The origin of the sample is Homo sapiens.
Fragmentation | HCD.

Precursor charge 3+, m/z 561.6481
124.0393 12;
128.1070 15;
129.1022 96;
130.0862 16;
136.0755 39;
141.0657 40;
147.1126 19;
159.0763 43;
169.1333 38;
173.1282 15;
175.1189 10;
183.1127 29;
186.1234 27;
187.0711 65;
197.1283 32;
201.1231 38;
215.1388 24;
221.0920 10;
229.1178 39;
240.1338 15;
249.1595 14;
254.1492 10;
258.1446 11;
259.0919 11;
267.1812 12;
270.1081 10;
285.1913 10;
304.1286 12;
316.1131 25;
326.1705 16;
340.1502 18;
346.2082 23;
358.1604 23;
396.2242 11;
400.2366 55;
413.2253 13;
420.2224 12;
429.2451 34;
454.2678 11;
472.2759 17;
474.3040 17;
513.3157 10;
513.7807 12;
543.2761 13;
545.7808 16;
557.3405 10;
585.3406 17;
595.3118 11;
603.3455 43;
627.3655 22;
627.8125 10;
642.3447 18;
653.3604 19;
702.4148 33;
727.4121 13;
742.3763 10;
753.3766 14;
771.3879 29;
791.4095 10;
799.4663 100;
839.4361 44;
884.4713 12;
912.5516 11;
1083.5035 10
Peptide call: GKVEEVELPVEKVDI
Match probability: 0.90
Modified residues: none; Molecular formula: C75H127N17O26; Mass error: +5.1 ppm; Order taken from the database: G1-K2, P9-I15
Fragment assignments: b2+ at 186.1234; y2-H2O+ at 229.1178; b3-H2O+ at 267.1812; b3+ at 285.1913; int PVE at 326.1705; int VEE-H2O at 340.1502; int VEE at 358.1604; b4-H2O+ at 396.2242; y7++ at 400.2366; int PVEK at 454.2678; b5+ at 543.2761; b6+ at 642.3447; b7-H2O+ at 753.3766; b7+ at 771.3879; y7+ at 799.4663; b8+ at 884.4713; y8+ at 912.5516